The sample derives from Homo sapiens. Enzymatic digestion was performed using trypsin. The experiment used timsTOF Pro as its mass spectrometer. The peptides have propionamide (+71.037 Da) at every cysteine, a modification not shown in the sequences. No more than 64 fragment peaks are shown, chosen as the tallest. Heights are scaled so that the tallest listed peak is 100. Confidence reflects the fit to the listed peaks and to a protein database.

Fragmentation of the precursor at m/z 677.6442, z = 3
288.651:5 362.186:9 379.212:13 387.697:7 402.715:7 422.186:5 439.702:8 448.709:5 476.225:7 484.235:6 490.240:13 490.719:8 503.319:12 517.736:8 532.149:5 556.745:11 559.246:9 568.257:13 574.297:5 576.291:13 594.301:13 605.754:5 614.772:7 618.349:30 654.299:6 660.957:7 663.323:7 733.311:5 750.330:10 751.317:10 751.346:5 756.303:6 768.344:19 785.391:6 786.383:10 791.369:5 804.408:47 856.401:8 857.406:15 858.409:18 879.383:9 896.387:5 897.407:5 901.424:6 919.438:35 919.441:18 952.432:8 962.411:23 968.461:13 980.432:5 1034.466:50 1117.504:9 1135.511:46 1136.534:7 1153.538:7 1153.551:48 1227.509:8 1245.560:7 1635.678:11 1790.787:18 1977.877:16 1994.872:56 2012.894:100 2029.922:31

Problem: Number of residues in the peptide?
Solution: Residues: 17.

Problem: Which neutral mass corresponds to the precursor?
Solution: 2029.911 Da, i.e. (m/z − 1.00728) × 3.

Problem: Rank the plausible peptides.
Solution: QLHQSCQTDDGEDDLKK
Chance of being right: 99%

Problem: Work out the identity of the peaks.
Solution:
- b5-H2O 2+, 288.651
- b3-NH3, 362.186
- b3, 379.212
- y7 2+, 402.715
- b7-H2O 2+, 439.702
- b7 2+, 448.709
- b4-NH3, 490.240
- b8-NH3 2+, 490.719
- y4, 503.319
- y9 2+, 517.736
- b9 2+, 556.745
- y10-H2O 2+, 559.246
- y10 2+, 568.257
- b5-H2O, 576.291
- b5, 594.301
- b10-NH3 2+, 605.754
- y5, 618.349
- b6-H2O, 750.330
- b6-NH3, 751.317
- b6, 768.344
- y7, 804.408
- b7-NH3, 879.383
- y8-H2O, 901.424
- y8, 919.438
- b8-NH3, 980.432
- y9, 1034.466
- y10-H2O, 1117.504
- y10, 1135.511
- b10, 1227.509
- y11-H2O, 1245.560
- y14-NH3, 1635.678

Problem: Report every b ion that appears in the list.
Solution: b3, b5, b6, b7, b9 and b10.

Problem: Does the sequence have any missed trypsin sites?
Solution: 1: after K16.

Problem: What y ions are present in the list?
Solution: y4, y5, y7, y8, y9 and y10.

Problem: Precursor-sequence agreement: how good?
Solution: The m/z should be 677.6410 in theory, so the error is +4.8 ppm.